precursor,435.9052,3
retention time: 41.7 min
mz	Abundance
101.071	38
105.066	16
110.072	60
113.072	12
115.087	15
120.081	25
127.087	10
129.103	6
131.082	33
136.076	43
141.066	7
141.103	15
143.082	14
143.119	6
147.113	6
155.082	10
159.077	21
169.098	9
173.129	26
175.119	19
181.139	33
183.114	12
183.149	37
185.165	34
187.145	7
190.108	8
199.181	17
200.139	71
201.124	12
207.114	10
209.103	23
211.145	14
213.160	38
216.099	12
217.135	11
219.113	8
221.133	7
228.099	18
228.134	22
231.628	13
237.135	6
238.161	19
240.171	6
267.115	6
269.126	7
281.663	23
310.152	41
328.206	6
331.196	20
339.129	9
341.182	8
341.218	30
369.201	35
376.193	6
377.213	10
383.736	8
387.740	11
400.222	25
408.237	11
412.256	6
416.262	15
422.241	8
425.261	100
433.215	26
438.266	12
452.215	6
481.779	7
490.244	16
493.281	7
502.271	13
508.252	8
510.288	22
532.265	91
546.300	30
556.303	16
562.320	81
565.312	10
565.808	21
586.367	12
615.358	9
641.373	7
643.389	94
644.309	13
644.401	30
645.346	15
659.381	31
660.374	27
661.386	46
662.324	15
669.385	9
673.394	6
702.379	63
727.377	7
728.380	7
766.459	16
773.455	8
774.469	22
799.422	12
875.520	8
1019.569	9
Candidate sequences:
1) ASQGSTLVHPFR[+6.0201]	99%
Modified residues: a heavy SILAC label on R12
Chemical formula: C51[13C]6H90N18O17
Monoisotopic mass: 1304.6933 Da
Precursor error: +0.4 ppm
Intensity explained: 31%
Bonds covered: 10 of 11
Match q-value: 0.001
Peak identities:
* 101.071 = imm Q
* 110.072 = imm H
* 120.081 = imm F
* 131.082 = a2
* 141.066 = b2-H2O
* 159.077 = b2
* 181.139 = y1
* 269.126 = b3-H2O
* 281.663 = y4²⁺
* 328.206 = y2
* 331.196 = y5²⁺
* 387.740 = y6²⁺
* 408.237 = y3-NH3
* 425.261 = y3
* 438.266 = y7²⁺
* 481.779 = y8²⁺
* 510.288 = y9²⁺
* 562.320 = y4
* 565.312 = y10-H2O²⁺
* 565.808 = y10-NH3²⁺
* 661.386 = y5
* 774.469 = y6
* 875.520 = y7
* 1019.569 = y9

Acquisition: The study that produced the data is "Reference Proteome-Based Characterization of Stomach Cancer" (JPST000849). The sample analysed here came from Homo sapiens. Experimental condition: strain: SNU-1; material: cells; health: stomach cancer; fraction: fraction 7. The digesting enzyme was trypsin. Run on Q Exactive, fragmented with HCD.